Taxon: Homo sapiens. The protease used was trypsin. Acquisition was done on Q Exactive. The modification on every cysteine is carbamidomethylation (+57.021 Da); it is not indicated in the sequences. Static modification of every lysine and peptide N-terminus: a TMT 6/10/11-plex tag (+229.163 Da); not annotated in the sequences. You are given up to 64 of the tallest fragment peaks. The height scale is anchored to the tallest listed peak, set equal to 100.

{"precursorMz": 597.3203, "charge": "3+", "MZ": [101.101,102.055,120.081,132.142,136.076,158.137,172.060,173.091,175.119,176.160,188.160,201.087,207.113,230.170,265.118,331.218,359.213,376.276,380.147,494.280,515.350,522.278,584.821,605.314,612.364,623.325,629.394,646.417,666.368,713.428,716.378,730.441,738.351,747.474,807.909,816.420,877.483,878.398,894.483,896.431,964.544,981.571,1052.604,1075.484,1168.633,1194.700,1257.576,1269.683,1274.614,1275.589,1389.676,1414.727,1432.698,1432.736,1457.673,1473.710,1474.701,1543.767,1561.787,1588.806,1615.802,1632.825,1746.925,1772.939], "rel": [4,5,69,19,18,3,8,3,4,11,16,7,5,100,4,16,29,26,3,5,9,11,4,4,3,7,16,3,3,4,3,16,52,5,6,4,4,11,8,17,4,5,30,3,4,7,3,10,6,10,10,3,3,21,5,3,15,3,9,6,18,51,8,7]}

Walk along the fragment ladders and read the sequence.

Precursor at m/z 597.3203 and 3+, hence neutral mass 1788.939 Da.

y ions, from the C-terminus, starting at water plus a proton (19.018):
y1 376.276: +357.258 = K(+229.16)
y3 646.417: +270.141 = possibly N + R
y4 747.474: +101.057 = T
y6 981.571: +234.097 = possibly A + Y, or F + S, or H + P
y7 1052.604: +71.033 = A
Last y ion to whole peptide (MH+): 737.34 = a gap of unknown composition

b series, N-terminal end first, starting from the mass of a proton (1.007):
b1 359.213: +358.206 = E with the terminal +229.16
b2 522.278: +163.065 = Y
b3 623.325: +101.047 = T
b4 738.351: +115.026 = D
b6 896.431: +158.080 = possibly A + S, or G + T

Joining the ladders at b 896.431 and y 981.571: 87.05 = S
Joining the ladders at b 896.431 and y 747.474: 147.05 = F

These steps get as far as EYTDASFT[gap 270.141]K, leaving the gaps open.

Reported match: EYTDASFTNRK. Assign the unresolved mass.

270.141: NR, 270.144 by calculation
Calculated mass 1788.941 Da; observed 1788.939 Da.

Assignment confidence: 99%
Annotation: [(102.055, "Imm-E"), (120.081, "Imm-F"), (136.076, "Imm-Y"), (230.170, "whole tag"), (265.118, "YT internal"), (331.218, "a(1)"), (359.213, "b(1)"), (376.276, "y(1)"), (380.147, "YTD internal"), (494.280, "a(2)"), (515.350, "y(2)-NH3"), (522.278, "b(2)"), (605.314, "b(3)-H2O"), (623.325, "b(3)"), (629.394, "y(3)-NH3"), (646.417, "y(3)"), (716.378, "y(10)++"), (730.441, "y(4)-NH3"), (738.351, "b(4)"), (747.474, "y(4)"), (878.398, "b(6)-H2O"), (896.431, "b(6)"), (964.544, "y(6)-NH3"), (981.571, "y(6)"), (1052.604, "y(7)"), (1414.727, "y(10)-NH3")]